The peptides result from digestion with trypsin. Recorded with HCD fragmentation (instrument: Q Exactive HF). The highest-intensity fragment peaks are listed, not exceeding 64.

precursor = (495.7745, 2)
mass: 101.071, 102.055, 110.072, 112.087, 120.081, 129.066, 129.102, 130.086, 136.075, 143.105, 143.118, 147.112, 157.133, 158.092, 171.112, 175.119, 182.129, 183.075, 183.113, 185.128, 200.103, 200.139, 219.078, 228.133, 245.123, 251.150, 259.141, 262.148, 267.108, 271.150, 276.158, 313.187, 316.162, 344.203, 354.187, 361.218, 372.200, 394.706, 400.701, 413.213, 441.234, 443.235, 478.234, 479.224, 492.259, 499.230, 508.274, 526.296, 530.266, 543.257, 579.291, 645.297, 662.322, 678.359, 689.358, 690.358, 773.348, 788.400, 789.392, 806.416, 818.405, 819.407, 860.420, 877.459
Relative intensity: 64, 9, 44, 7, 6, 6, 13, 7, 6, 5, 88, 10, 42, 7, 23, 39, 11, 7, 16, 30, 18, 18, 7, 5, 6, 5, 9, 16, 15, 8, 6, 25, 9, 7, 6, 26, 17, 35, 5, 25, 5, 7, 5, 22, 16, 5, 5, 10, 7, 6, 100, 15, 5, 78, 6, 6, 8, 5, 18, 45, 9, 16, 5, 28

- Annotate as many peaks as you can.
  579.291: y5; 678.359: y6; 101.071: Q immonium; 806.416: y7; 157.133: a2; 175.119: y1; 394.706: y7-18^2; 185.128: b2; 877.459: y8; 361.218: y3; 313.187: b3; 789.392: y7-17; 200.139: QV-28 internal; 200.103: AQ internal; 492.259: y4; 262.148: y2; 158.092: y1-17; 112.087: R-17 immonium; 219.078: SM internal; 245.123: y2-17; 228.133: QV internal; 860.420: y8-17; 788.400: y7-18

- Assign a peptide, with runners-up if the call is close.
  {"LAQVSMVSR": "99%"}

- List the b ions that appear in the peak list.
  b2 and b3.

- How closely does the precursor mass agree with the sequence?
  The mass error is +1.7 ppm, as the calculated m/z is 495.7737.

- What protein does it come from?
  Probable receptor-like protein kinase At2g47060 (At2g47060, O80719), residues 114 to 122; it is shared, with other genes numbering 6.